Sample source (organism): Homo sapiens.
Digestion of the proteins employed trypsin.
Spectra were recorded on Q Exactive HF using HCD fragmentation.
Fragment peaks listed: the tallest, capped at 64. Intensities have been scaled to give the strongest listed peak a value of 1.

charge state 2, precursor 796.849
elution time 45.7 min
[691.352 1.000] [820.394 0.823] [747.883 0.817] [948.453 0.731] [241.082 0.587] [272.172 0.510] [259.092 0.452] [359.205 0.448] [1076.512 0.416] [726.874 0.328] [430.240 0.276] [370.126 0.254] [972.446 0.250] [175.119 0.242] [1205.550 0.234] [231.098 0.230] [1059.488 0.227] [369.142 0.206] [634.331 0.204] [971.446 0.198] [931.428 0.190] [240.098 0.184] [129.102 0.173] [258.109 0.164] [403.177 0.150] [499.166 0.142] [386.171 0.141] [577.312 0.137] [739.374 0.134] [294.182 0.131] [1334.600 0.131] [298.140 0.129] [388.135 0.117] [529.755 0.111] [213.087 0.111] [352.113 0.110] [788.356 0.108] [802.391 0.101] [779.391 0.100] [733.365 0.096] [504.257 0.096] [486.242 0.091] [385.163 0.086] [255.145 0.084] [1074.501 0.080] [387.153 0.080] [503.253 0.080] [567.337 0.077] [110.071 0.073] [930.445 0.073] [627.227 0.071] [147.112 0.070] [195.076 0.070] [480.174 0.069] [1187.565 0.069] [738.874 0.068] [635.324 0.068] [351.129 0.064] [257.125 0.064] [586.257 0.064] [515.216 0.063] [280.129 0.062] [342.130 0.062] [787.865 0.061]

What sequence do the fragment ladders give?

Precursor m/z 796.849, charge 2+, neutral mass 1591.683 Da.

Here is the y series, read from the C-terminus and starting from water plus a proton (19.018):
y1 175.119: +156.101 = R
y2 272.172: +97.053 = P
y3 359.205: +87.033 = S
y4 430.240: +71.035 = A
y5 577.312: +147.072 = F
y6 634.331: +57.019 = G
y7 691.352: +57.021 = G
y8 820.394: +129.042 = E
y9 948.453: +128.059 = Q
y10 1076.512: +128.059 = Q
y11 1205.550: +129.038 = E
y12 1334.600: +129.050 = E
Difference between MH+ and the last y ion: 258.09 = possibly E + E

With a proton (1.007) as the starting point, the b ladder from the N-terminus reads:
b2 259.092: +258.085 = possibly E + E
b3 388.135: +129.043 = E

Reading, N- to C-terminus: <gap 258.085>EEQQEGGFASPR (unresolved stretches are given as masses).

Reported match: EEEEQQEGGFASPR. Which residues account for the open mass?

258.085 Da is EE, whose residues add up to 258.085.
The whole peptide comes to 1591.675 Da, against 1591.683 measured.

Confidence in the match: firm
Assignments: 691.352 y7; 820.394 y8; 948.453 y9; 241.082 b2-H2O; 272.172 y2; 259.092 b2; 359.205 y3; 1076.512 y10; 430.240 y4; 370.126 b3-H2O; 175.119 y1; 1205.550 y11; 231.098 a2; 1059.488 y10-NH3; 369.142 int EEQ-H2O; 634.331 y6; 931.428 y9-NH3; 240.098 int EQ-H2O; 258.109 int EQ; 499.166 b4-H2O; 577.312 y5; 1334.600 y12; 388.135 b3; 529.755 y10-H2O²⁺; 802.391 y8-H2O; 255.145 y2-NH3; 387.153 int EEQ; 930.445 y9-H2O; 627.227 b5-H2O; 257.125 int QQ